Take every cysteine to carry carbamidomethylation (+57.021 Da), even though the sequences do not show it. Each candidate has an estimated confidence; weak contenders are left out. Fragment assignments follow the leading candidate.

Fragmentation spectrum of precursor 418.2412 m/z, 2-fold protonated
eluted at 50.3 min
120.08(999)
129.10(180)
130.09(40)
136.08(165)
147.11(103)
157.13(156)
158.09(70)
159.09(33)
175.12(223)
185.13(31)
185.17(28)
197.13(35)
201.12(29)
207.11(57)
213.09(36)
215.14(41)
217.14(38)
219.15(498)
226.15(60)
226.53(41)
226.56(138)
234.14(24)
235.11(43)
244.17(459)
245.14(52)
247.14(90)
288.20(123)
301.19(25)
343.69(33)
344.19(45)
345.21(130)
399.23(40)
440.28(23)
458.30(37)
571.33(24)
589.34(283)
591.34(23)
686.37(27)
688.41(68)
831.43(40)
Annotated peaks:
- 120.08: immonium F
- 219.15: a(2)
- 244.17: y(2)
- 589.34: y(5)
- 129.10: y(1)-H2O
- 345.21: y(3)
- 147.11: y(1)
- 247.14: b(2)
- 688.41: y(6)
- 226.15: y(2)-H2O
- 215.14: internal IT
- 130.09: y(1)-NH3
- 458.30: y(4)
- 197.13: internal IT-H2O
- 571.33: y(5)-H2O
- 440.28: y(4)-H2O
Peptide call: FVMITPK [very high, 99%]
Molecular formula: C40H66N8O9S
Error: +0.6 ppm
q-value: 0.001
Protein: Uncharacterized protein (Ferpe_0003, H9U9H3)
Protein positions: 261-267
Organism: Fervidobacterium pennivorans
Observed mass: 834.468 Da
Peptide ends: one end was not made by the enzyme
Residues whose order the peaks leave open: none

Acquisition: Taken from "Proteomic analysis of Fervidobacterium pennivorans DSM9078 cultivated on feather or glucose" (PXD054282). The specimen is from Fervidobacterium pennivorans DSM 9078. Conditions of this sample: strain: DSM 9078; genome: CP003260. Cleavage enzyme: trypsin. Instrument of acquisition: Orbitrap Exploris 480.